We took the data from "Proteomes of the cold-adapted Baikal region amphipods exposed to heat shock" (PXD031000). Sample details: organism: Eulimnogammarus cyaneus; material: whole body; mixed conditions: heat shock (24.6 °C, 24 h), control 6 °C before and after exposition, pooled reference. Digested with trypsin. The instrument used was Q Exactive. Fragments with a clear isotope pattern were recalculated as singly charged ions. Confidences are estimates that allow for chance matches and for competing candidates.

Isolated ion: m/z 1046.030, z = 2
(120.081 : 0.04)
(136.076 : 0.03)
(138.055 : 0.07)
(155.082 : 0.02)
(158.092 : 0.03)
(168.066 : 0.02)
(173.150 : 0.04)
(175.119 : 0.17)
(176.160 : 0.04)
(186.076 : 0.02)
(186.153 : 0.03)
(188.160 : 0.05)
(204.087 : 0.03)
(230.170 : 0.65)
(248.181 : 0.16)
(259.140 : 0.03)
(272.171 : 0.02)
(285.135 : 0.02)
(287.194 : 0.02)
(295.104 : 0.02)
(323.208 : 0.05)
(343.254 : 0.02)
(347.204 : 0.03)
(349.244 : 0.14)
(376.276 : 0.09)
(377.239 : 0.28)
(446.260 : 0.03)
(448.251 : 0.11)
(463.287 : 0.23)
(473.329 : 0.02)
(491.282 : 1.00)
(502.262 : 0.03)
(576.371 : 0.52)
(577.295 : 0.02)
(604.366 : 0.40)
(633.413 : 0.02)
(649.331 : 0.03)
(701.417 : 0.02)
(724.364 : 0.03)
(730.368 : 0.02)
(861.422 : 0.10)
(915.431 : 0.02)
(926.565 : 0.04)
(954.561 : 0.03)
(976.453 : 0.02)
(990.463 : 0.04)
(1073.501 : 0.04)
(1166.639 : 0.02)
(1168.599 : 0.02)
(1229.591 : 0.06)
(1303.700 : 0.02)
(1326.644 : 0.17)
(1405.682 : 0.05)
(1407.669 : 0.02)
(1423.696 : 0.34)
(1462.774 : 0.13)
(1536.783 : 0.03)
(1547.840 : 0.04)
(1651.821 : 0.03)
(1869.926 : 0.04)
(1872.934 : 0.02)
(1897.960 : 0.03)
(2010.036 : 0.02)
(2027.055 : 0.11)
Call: (tmt)-FNLPPGVM(ox)EHFETATR
P(correct): 0.98
Calculated mass: 2090.0458 Da
Share of listed intensity explained: 77%
Bond coverage: 12 of 15
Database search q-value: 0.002
Neutral mass: 2090.045 Da
Order not fixed by the main ion series: P5-V7, A14-T15
What each peak is: {"F immonium": 120.08, "internal PG": 155.08, "y1-NH3": 158.09, "y1": 175.12, "cleaved tag": 230.17, "y2-NH3": 259.14, "internal HF": 285.14, "y3": 347.20, "a1": 349.24, "b1": 377.24, "y4": 448.25, "a2": 463.29, "b2": 491.28, "a3": 576.37, "y5": 577.30, "b3": 604.37, "b4": 701.42, "y6": 724.36, "y7": 861.42, "a7": 926.57, "b7": 954.56, "y8": 990.46, "y9-CH4SO": 1073.50, "b9-CH4SO": 1166.64, "y11-CH4SO": 1229.59, "b10-CH4SO": 1303.70, "y12-CH4SO": 1326.64, "y13-CH4SO": 1423.70, "y14-CH4SO": 1536.78}